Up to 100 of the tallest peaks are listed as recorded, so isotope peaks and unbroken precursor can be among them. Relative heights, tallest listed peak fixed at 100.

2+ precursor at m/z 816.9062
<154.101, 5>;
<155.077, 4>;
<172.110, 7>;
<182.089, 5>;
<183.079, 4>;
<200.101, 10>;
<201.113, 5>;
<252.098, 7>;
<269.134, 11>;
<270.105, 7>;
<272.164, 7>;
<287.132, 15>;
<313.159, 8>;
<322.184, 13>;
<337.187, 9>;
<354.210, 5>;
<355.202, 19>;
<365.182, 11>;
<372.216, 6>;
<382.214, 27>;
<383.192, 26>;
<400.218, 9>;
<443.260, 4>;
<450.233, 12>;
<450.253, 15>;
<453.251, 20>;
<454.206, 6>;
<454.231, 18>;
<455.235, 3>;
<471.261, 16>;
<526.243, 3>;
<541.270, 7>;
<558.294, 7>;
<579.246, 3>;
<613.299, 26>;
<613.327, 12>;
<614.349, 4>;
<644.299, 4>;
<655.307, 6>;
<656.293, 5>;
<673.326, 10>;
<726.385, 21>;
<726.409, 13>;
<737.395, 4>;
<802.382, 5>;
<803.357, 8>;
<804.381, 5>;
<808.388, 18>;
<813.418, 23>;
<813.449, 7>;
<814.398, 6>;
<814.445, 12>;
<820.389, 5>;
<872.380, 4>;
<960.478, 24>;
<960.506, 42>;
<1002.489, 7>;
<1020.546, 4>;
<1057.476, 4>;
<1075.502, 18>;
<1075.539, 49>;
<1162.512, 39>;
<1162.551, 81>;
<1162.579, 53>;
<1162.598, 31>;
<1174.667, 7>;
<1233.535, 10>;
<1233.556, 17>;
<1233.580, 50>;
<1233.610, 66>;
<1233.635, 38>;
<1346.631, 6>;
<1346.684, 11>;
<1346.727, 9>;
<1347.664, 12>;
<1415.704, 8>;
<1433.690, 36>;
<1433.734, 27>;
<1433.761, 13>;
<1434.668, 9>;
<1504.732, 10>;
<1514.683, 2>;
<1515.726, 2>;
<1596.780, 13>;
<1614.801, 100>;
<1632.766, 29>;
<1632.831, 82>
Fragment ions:
m/z 322.184: y2 +FR
m/z 450.253: y3 +Q
m/z 613.299: y4 +Y
m/z 726.385: y5 +L
m/z 813.418: y6 +S
m/z 960.506: y7 +F
m/z 1075.502: y8 +D
m/z 1162.551: y9 +S
m/z 1233.580: y10 +A
m/z 1346.684: y11 +L
m/z 1433.690: y12 +S
m/z 1504.732: y13 +A
m/z 200.101: b2 +QA
m/z 287.132: b3 +S
m/z 400.218: b4 +L
m/z 471.261: b5 +A
m/z 558.294: b6 +S
m/z 673.326: b7 +D
m/z 820.389: b8 +F
m/z 1415.704: y12-H2O
m/z 182.089: b2-H2O
m/z 183.079: b2-NH3
m/z 270.105: b3-NH3
m/z 382.214: b4-H2O
m/z 383.192: b4-NH3
m/z 453.251: b5-H2O
m/z 454.231: b5-NH3
m/z 541.270: b6-NH3
m/z 655.307: b7-H2O
m/z 656.293: b7-NH3
m/z 802.382: b8-H2O
m/z 803.357: b8-NH3
m/z 1002.489: b10-H2O
m/z 172.110: a2
m/z 443.260: a5
m/z 808.388: prec-NH3++
m/z 455.235: b5-NH3 isotope
Call: QASLASDFSLYQFR
Reliability: 99%
Modifications: none
Elemental formula: C74H109N19O23
Calculated mass: 1631.7944 Da
Precursor error: +2.1 ppm
Cleavages seen: 12 of 13
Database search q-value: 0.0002
Organism: Fasciola hepatica
Neutral mass: 1631.798 Da
Order taken from the database: F13-R14

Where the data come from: Sample origin: Fasciola hepatica. The sample: material: extracellular vesicles from excretory-secretory products; time: adult stage, 5 h culture; extract: gravity flow dialysis isolation. The digest was prepared with trypsin.